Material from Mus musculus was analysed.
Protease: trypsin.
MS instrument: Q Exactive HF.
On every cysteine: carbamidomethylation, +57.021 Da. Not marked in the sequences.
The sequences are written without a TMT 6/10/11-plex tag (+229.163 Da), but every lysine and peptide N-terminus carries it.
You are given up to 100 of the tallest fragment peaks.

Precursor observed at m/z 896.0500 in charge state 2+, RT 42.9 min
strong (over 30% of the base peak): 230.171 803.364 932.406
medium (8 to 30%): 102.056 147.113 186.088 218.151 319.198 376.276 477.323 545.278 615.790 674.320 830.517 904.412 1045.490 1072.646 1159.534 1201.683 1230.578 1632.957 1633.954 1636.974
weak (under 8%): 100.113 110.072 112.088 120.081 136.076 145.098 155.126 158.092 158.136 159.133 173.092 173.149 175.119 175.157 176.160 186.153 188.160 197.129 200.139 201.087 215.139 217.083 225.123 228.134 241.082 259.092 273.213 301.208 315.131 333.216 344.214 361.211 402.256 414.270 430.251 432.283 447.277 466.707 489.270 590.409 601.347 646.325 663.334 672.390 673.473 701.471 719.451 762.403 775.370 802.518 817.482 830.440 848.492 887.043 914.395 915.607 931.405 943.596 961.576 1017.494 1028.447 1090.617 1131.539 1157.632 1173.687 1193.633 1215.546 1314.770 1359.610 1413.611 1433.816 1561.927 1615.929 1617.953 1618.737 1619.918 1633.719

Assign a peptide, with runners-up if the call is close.
NKEIEELTK, very strong, 99%

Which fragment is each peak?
[(102.06, "imm. E"), (230.17, "tag ion"), (344.21, "b1+"), (376.28, "y1+"), (477.32, "y2+"), (590.41, "y3+"), (601.35, "b6++"), (673.47, "a2+"), (701.47, "b2+"), (719.45, "y4+"), (802.52, "a3+"), (830.52, "b3+"), (848.49, "y5+"), (887.04, "parent-H2O++"), (915.61, "a4+"), (943.60, "b4+"), (961.58, "y6+"), (1072.65, "b5+"), (1090.62, "y7+"), (1173.69, "a6+"), (1201.68, "b6+"), (1314.77, "b7+")]